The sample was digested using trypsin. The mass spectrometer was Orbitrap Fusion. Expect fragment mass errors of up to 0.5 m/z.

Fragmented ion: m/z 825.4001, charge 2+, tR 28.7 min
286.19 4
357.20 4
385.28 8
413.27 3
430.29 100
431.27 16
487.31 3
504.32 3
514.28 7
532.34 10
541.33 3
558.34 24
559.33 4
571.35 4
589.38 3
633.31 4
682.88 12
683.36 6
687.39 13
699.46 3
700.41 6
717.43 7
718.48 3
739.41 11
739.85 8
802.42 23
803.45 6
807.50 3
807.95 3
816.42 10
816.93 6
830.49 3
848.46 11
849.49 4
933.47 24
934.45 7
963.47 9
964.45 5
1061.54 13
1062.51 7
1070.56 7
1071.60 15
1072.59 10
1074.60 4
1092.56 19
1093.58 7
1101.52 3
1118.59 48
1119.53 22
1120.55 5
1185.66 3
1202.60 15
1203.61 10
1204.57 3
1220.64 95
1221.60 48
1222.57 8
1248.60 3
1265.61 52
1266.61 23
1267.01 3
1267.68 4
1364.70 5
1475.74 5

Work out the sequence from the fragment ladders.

Precursor at m/z 825.4001 and 2+, hence neutral mass 1648.786 Da.

From a start of water plus a proton (19.018), the y ions read from the C-terminal end:
y? 430.29: +411.27 = an unread stretch
y? 558.34: +128.05 = K/Q
y? 687.39: +129.05 = E
y? 802.42: +115.03 = D
y? 933.47: +131.05 = M
y? 1061.54: +128.07 = K/Q
y? 1118.59: +57.05 = G
y? 1265.61: +147.02 = F
y? 1364.70: +99.09 = V
Remaining mass between the last y ion and MH+: 285.09 = a gap that could be E + R, or V + W

The b ions, taken from the N-terminus, build up from a proton (1.007):
b? 286.19: +285.18 = a gap that could be E + R, or V + W
b? 385.28: +99.09 = V
b? 532.34: +147.06 = F
b? 589.38: +57.04 = G
b? 717.43: +128.05 = K/Q
b? 848.46: +131.03 = M
b? 963.47: +115.01 = D
b? 1092.56: +129.09 = E
b? 1220.64: +128.08 = K/Q
b? 1475.74: +255.10 = a gap that could be R + V
How far from the last b ion to MH+ minus water? 156.04 = R

Together the steps give <gap 285.18>VFG(K/Q)MDE(K/Q)<gap 255.10>R, with each open stretch written as its mass.

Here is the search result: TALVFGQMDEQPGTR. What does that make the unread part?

TAL weighs 285.169, for the gap of 285.18.
PGT weighs 255.122, for the gap of 255.10.
Calculated mass 1648.788 Da; observed 1648.786 Da.

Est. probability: 99%
Fragment matches: 286.19 -> b3, 385.28 -> b4, 413.27 -> y4-NH3, 430.29 -> y4, 431.27 -> y4 iso1, 504.32 -> a5, 514.28 -> b5-H2O, 532.34 -> b5, 541.33 -> y5-NH3, 558.34 -> y5, 559.33 -> y5 iso1, 571.35 -> b6-H2O, 589.38 -> b6, 633.31 -> y11++, 682.88 -> y12++, 687.39 -> y6, 699.46 -> b7-H2O, 700.41 -> b7-NH3, 717.43 -> b7, 718.48 -> b7 iso1, 739.41 -> y13++, 802.42 -> y7, 803.45 -> y7 iso1, 816.42 -> prec-H2O++, 830.49 -> b8-H2O, 848.46 -> b8, 849.49 -> b8 iso1, 933.47 -> y8, 934.45 -> y8 iso1, 963.47 -> b9, 964.45 -> b9 iso1, 1061.54 -> y9, 1062.51 -> y9 iso1, 1074.60 -> b10-H2O, 1092.56 -> b10, 1093.58 -> b10 iso1, 1101.52 -> y10-NH3, 1118.59 -> y10, 1119.53 -> y10 iso1, 1202.60 -> b11-H2O, 1220.64 -> b11, 1221.60 -> b11 iso1, 1248.60 -> y11-NH3, 1265.61 -> y11, 1266.61 -> y11 iso1, 1364.70 -> y12, 1475.74 -> b14